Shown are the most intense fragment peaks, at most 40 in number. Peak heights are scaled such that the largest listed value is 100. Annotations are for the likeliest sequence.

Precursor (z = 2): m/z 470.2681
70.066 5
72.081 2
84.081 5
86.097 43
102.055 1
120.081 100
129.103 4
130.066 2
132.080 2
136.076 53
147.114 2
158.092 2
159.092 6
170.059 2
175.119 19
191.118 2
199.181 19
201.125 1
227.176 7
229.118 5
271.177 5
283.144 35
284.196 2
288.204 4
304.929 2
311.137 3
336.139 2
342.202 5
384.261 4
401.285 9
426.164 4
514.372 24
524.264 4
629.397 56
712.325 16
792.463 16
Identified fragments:
y1 +R: 175.119
y2 +I: 288.204
y3 +L: 401.285
y4 +I: 514.372
y5 +D: 629.397
y6 +Y: 792.463
b2 +FY: 311.137
b3 +D: 426.164
y1-NH3: 158.092
y2-NH3: 271.177
y3-NH3: 384.261
a2: 283.144
internal-IL-CO: 199.181
internal-DI-CO: 201.125
internal-IL: 227.176
internal-DI: 229.118
internal-DIL: 342.202
immonium L/I: 86.097
immonium F: 120.081
immonium Y: 136.076
Match: FYDILIR
Match confidence: 0.98
Other possibilities: nothing close
Molecular formula: C46H70N10O11
Theoretical neutral mass: 938.5226 Da
Matched intensity: 88%
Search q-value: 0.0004
Neutral mass: 938.522 Da
Residues the ladder does not order: none

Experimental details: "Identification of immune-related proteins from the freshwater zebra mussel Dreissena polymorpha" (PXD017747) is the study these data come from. organism=Dreissena polymorpha. Proteins were digested with trypsin. Which instrument? Q Exactive HF.